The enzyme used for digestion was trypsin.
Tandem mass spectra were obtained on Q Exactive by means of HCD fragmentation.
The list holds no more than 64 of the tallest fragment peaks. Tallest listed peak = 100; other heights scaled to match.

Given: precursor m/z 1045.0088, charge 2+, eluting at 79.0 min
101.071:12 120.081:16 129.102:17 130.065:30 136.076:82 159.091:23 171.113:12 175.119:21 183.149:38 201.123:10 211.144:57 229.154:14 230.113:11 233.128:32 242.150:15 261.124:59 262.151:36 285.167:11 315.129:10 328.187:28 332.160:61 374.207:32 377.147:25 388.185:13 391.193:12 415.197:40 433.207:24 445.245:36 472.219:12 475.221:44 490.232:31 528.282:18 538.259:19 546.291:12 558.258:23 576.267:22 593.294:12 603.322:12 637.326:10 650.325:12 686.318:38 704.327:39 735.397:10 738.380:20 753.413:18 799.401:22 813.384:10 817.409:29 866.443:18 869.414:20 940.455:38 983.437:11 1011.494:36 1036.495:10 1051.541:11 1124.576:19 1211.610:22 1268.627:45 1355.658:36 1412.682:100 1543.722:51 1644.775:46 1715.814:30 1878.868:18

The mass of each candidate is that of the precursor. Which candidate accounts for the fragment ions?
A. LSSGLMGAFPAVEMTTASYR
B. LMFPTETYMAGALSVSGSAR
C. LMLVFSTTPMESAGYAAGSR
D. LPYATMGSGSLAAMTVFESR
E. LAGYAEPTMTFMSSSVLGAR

Answer: D (LPYATMGSGSLAAMTVFESR). Ion types: b and y; matched: 2 for A, 2 for B, 2 for C, 22 for D and 2 for E.

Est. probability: 99%
Ion assignments:
120.081 → immonium F
136.076 → immonium Y
175.119 → y1+
183.149 → a2+
201.123 → int. SL
211.144 → b2+
233.128 → int. PY-CO
261.124 → int. PY
262.151 → y2+
332.160 → int. PYA
374.207 → b3+
377.147 → int. TMGS
391.193 → y3+
433.207 → int. PYAT
445.245 → b4+
528.282 → b5-H2O+
538.259 → y4+
546.291 → b5+
637.326 → y5+
738.380 → y6+
869.414 → y7+
940.455 → y8+
1011.494 → y9+
1036.495 → precursor-NH3++
1124.576 → y10+
1211.610 → y11+
1268.627 → y12+
1355.658 → y13+
1412.682 → y14+
1543.722 → y15+
1644.775 → y16+
1715.814 → y17+
1878.868 → y18+